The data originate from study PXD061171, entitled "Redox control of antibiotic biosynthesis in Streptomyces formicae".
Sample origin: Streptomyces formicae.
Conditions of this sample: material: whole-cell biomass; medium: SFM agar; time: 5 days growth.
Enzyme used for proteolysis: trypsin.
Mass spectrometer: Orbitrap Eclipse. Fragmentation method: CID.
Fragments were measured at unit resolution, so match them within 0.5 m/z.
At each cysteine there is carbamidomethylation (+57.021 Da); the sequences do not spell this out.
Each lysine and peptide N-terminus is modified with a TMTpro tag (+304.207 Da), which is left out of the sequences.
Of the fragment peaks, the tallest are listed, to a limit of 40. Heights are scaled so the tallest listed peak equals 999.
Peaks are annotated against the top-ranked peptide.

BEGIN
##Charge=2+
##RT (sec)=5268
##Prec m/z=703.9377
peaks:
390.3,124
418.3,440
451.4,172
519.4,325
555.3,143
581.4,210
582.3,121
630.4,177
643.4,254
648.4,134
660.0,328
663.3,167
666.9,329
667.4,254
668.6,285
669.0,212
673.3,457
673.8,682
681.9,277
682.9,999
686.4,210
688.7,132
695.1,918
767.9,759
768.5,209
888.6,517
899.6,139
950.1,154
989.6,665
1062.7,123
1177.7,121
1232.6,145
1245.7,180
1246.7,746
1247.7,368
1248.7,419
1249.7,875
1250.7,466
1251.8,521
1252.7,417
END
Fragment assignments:
| m/z | ion |
|---|---|
| 390.3 | a1 |
| 418.3 | b1 |
| 519.4 | b2 |
| 695.1 | prec-H2O(2+) |
| 768.5 | b5-H2O |
| 888.6 | y8 |
| 899.6 | b6 |
| 989.6 | y9 |
| 1062.7 | b7 |
| 1232.6 | b9 |
Peptide: LTPLGLYGIR
Certainty: 99%
PTMs: only the fixed ones
Calculated mass: 1405.8618 Da
Precursor error: -0.7 ppm
Matched intensity: 25%
Cleavages seen: 5 of 9
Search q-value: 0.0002
Protein: Uncharacterized protein (KY5_1824c, A0A291Q5F9)
Residues: 273-282
Stretches of unproven order: P3-L6, G8-I9